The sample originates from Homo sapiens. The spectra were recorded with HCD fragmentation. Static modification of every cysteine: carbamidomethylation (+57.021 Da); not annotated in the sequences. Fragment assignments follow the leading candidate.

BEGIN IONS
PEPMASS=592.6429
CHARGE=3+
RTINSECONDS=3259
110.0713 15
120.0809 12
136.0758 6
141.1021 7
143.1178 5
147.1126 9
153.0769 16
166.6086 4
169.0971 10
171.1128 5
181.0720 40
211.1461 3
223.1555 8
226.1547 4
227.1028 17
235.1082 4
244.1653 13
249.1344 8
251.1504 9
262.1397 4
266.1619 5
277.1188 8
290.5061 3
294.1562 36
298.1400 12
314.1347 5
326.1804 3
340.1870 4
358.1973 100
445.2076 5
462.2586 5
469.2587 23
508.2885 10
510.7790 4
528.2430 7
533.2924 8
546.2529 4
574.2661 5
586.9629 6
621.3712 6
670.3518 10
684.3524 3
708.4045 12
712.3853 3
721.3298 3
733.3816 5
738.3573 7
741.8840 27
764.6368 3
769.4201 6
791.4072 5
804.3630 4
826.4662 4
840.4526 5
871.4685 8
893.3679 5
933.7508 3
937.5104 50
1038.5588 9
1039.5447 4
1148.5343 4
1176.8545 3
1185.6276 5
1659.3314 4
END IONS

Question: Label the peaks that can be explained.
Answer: y1 +K (147.1126), y2 +D (262.1397), y4 +SL (462.2586), y5 +A (533.2924), y6 +H (670.3518), y7 +V (769.4201), y8 +A (840.4526), y9 +P (937.5104), y9 2+ (469.2587), y10 +T (1038.5588), y11 +F (1185.6276), y14 2+ +PAE (741.8840), b1 +(+43.01)-H (181.0720), b2 +L (294.1562), b6 (738.3573), y3-NH3 (358.1973), y10-H2O 2+ (510.7790), y13-H2O 2+ (684.3524), a1 (153.0769), a2 (266.1619), prec-NH3 3+ (586.9629), internal PA-CO (141.1021), internal AV-CO (143.1178), internal PA (169.0971), internal AV (171.1128), internal LP (211.1461), internal EF (277.1188), internal PAE (298.1400), internal PAEF (445.2076), internal PAEFT (546.2529), Imm-H (110.0713), Imm-F (120.0809)

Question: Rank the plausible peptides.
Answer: (+43.01)-HLPAEFTPAVHASLDK (confident)

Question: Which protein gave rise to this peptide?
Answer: Hemoglobin subunit alpha (HBA1, P69905), residues 113 to 128.